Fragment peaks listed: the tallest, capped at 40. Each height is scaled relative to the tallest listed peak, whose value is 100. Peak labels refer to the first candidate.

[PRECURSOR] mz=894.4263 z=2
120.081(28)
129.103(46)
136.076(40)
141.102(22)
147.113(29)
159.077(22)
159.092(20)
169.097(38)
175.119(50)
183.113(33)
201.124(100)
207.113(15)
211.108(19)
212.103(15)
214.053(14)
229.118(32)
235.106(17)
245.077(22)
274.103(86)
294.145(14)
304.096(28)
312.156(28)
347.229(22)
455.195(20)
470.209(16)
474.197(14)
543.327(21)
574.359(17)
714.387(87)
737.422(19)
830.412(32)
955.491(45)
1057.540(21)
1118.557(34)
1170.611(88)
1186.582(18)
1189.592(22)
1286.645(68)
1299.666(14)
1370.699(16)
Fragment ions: 147.113: y1; 347.229: y3; 574.359: y5; 737.422: y6; 955.491: y8; 1118.557: y9; 1189.592: y10; 1286.645: y11; 229.118: b2; 129.103: y1-H2O; 211.108: b2-H2O; 312.156: b3-H2O; 201.124: a2; 274.103: internal-TGD; 136.076: Y immonium
What it could be:
* EVTGDPAYSMYNLSLK | 0.99
Molecular formula: C79H122N18O27S; Error: -3.7 ppm; Backbone bonds with an ion: 9 of 15; Observed mass: 1786.838 Da

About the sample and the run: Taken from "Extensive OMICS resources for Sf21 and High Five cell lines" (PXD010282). Species listed for the study: Spodoptera frugiperda and Trichoplusia ni. The sample: strain: Sf21; material: cells; extract: tryptic peptides, high pH reversed-phase prefractionated; method: MaxQuant Andromeda peak list, HCD FTMS. Digested with trypsin. Charge deconvolution was applied to those fragments whose charge was readable.